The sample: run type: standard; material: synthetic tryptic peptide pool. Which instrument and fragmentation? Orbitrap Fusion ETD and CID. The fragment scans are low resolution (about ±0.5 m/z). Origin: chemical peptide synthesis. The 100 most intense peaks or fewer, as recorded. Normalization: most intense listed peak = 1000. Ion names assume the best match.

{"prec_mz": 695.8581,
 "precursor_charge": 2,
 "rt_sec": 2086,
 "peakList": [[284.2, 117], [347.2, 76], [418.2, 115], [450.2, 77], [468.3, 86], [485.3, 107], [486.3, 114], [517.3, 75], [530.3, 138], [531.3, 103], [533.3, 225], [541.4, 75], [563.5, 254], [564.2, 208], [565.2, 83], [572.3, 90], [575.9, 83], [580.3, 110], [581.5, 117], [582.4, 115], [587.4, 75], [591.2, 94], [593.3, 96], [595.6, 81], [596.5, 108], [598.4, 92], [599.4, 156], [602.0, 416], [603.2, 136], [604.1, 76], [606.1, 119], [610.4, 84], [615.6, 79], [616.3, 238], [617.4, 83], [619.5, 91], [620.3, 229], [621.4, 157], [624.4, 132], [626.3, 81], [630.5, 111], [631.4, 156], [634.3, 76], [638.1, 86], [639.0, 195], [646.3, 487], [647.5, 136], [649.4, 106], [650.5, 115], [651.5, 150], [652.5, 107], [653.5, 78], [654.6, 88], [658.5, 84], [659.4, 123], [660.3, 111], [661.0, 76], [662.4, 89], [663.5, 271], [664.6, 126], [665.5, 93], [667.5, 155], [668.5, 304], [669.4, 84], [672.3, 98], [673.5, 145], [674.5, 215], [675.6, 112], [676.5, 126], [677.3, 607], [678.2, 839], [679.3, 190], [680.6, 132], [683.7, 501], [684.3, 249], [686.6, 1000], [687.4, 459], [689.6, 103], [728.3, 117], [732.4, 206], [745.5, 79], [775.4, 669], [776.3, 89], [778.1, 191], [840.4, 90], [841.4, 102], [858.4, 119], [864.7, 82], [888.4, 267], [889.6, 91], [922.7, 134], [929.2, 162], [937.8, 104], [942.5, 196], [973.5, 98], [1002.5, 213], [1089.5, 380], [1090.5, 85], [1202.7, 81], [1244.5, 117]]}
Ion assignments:
284.2,b3-H2O
347.2,y3
418.2,y4
485.3,b5-H2O
486.3,b5-NH3
533.3,y5
602.0,y11^2
616.3,b6
617.4,b6 isotope
646.3,y6
647.5,y6 isotope
686.6,prec-H2O^2
728.3,b7-NH3
745.5,b7
775.4,y7
776.3,y7 isotope
841.4,b8-NH3
858.4,b8
888.4,y8
889.6,y8 isotope
973.5,b9
1002.5,y9
1089.5,y10
1090.5,y10 isotope
1202.7,y11
1244.5,b12
Suggested sequence: STLSNLELDAAEK
Match confidence: very high
Share of listed intensity explained: 33%; Backbone bonds with an ion: 10 of 12; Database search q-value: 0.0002; Precursor neutral mass: 1389.702 Da; Residues whose order the peaks leave open: S1-T2, A11-E12